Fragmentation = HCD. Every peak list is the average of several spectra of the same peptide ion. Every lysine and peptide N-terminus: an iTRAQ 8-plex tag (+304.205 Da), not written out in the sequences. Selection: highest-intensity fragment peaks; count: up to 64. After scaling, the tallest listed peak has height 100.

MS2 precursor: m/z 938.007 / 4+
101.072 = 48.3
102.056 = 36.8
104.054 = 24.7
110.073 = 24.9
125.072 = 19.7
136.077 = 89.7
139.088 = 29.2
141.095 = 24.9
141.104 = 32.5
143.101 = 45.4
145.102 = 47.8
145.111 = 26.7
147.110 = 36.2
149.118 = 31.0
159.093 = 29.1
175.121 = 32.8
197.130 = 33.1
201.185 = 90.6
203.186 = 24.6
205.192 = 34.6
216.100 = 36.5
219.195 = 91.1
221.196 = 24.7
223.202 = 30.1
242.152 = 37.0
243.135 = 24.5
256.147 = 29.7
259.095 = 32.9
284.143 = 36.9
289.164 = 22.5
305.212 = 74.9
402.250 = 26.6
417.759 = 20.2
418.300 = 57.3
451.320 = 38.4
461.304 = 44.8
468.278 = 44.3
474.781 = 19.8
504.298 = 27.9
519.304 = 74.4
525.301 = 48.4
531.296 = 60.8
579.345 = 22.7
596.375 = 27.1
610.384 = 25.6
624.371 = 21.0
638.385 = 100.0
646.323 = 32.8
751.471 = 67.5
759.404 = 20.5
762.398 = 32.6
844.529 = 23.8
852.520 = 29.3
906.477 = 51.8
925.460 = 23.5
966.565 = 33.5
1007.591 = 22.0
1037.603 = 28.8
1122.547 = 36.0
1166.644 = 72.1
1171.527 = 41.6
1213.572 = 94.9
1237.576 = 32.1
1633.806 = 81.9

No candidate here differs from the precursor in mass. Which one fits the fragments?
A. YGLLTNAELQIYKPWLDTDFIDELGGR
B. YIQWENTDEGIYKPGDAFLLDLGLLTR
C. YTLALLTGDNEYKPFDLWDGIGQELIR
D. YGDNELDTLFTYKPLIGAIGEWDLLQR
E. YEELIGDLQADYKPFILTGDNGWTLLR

Pick A, YGLLTNAELQIYKPWLDTDFIDELGGR.

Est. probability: 99%
Marked peaks:
101.072 imm Q
102.056 imm E
136.077 imm Y
159.093 imm W
175.121 y1
289.164 y3
305.212 tag ion
402.250 y4
468.278 b1
525.301 b2
531.296 y5
610.384 a3
638.385 b3
646.323 y6
751.471 b4
759.404 y7
852.520 b5
906.477 y8
966.565 b6
1037.603 b7
1122.547 y10
1166.644 b8
1237.576 y11
1633.806 y14